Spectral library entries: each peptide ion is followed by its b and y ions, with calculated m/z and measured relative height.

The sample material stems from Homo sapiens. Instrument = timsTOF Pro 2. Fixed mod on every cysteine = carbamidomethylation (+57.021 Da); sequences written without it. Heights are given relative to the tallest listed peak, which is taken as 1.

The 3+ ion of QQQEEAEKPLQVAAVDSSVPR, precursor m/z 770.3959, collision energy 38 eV
257.12 <0.13> <b2> | 272.17 <0.29> <y2> | 371.24 <0.61> <y3> | 385.18 <0.71> <b3> |
458.27 <0.80> <y4> | 514.23 <0.58> <b4> | 545.30 <0.87> <y5> | 564.80 <0.55> <y11^2> |
591.29 <0.54> <b10^2> | 643.27 <0.63> <b5> | 655.32 <0.17> <b11^2> | 660.33 <0.29> <y6> |
733.92 <0.76> <y14^2> | 740.38 <0.71> <b13^2> | 759.40 <0.88> <y7> | 830.44 <0.28> <y8> |
833.96 <0.93> <y16^2> | 843.35 <0.28> <b7> | 898.48 <0.79> <y17^2> | 901.47 <0.82> <y9> |
963.00 <1.00> <y18^2> | 1000.54 <0.53> <y10> | 1019.51 <0.57> <b19^2> | 1027.03 <0.14> <y19^2> |
1181.58 <0.51> <b10> | 1241.68 <0.13> <y12> | 1338.74 <0.30> <y13>

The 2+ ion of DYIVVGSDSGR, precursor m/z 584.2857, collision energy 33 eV
279.10 <0.13> <b2> | 392.18 <0.32> <b3> | 521.23 <0.57> <y5> | 578.25 <0.71> <y6> |
677.32 <0.16> <y7> | 776.39 <1.00> <y8>

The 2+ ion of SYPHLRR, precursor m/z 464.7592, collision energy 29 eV
331.22 <0.44> <y2> | 444.30 <0.66> <y3> | 485.21 <0.40> <b4> | 581.36 <0.79> <y4> |
598.30 <0.66> <b5> | 678.42 <1.00> <y5> | 754.40 <0.18> <b6>

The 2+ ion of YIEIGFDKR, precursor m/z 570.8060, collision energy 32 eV
277.15 <0.34> <b2> | 303.21 <0.54> <y2> | 406.20 <0.34> <b3> | 418.24 <0.17> <y3> |
565.31 <0.47> <y4> | 622.33 <0.93> <y5> | 735.41 <1.00> <y6> | 864.46 <0.49> <y7> |
977.54 <0.20> <y8>